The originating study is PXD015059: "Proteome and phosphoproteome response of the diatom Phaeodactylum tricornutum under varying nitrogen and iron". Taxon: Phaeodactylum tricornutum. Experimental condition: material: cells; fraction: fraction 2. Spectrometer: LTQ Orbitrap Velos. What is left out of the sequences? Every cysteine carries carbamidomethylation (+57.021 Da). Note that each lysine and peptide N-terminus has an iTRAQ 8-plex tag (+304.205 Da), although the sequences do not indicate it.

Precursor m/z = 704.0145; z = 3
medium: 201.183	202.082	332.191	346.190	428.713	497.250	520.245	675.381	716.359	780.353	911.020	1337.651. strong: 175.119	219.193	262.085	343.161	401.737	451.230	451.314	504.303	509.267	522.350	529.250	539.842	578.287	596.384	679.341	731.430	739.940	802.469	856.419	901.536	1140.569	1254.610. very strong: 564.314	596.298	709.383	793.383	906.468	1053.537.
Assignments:
| m/z | ion |
|---|---|
| 906.468 | y7 |
| 793.383 | y6 |
| 1053.537 | y8 |
| 709.383 | b4 |
| 596.298 | b3 |
| 564.314 | y4 |
| 1254.610 | y10 |
| 175.119 | y1 |
| 509.267 | b2 |
| 1140.569 | y9 |
| 451.230 | y3 |
| 856.419 | b5 |
| 679.341 | y5 |
| 262.085 | int M(+15.99)N |
| 343.161 | int IND |
| 578.287 | b3-H2O |
| 1337.651 | y11-CH4SO |
| 202.082 | int NS |
Interpretation: GM(+15.99)SIM(+15.99)NSFINDIFER [confident, 99%]
Mods: oxidation on M2 and oxidation on M5
Formula: C84[13C]7H144N23[15N]O29S2
Monoisotopic mass: 2109.0178 Da
Error: +1.8 ppm
Share of listed intensity explained: 62%
Bonds covered: 12 of 14
Neutral mass: 2109.022 Da
Stretches of unproven order: G1-M2, F13-E14